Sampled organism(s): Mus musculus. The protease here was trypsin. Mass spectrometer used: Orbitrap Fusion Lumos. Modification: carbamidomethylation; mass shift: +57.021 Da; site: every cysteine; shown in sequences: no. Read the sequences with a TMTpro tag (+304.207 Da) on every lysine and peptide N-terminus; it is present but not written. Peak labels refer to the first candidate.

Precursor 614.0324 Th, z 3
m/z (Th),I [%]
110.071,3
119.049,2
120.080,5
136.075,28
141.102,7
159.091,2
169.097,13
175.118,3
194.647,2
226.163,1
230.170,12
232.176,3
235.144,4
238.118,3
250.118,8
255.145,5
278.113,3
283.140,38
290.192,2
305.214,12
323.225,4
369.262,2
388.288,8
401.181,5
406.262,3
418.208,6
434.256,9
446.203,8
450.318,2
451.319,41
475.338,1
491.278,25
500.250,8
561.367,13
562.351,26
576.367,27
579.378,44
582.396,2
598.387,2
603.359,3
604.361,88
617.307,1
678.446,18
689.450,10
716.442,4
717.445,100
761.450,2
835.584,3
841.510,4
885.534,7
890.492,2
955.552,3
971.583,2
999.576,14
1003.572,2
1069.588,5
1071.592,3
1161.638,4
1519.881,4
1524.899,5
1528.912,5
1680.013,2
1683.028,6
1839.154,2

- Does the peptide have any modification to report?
  None.

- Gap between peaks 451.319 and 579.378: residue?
  Observed difference: 128.059. Matching residue: glutamine (Q). Residue mass: 128.059.

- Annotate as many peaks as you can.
  y1 +K = 451.319, y1^2+ = 226.163, y2 +Q = 579.378, y2^2+ = 290.192, y3 +V = 678.446, y4 +Y = 841.510, y5 +N = 955.552, b1 +E = 434.256, b2 +G = 491.278, b3 +I = 604.361, b4 +I = 717.445, b6 +PA = 885.534, b7 +N = 999.576, y2-H2O = 561.367, y2-NH3 = 562.351, a1 = 406.262, a3 = 576.367, a4 = 689.450, a7 = 971.583, int. PA-CO = 141.102, int. PA = 169.097, int. NY-CO = 250.118, int. NY = 278.113, int. PAN = 283.140, int. PANY = 446.203, Imm-Y = 136.075, whole tag = 305.214

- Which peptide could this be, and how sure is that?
  #1 EGIIPANYVQK (99%)

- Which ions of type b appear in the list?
  b1, b2, b3, b4, b6 and b7.

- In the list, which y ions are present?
  y1, y2, y3, y4 and y5.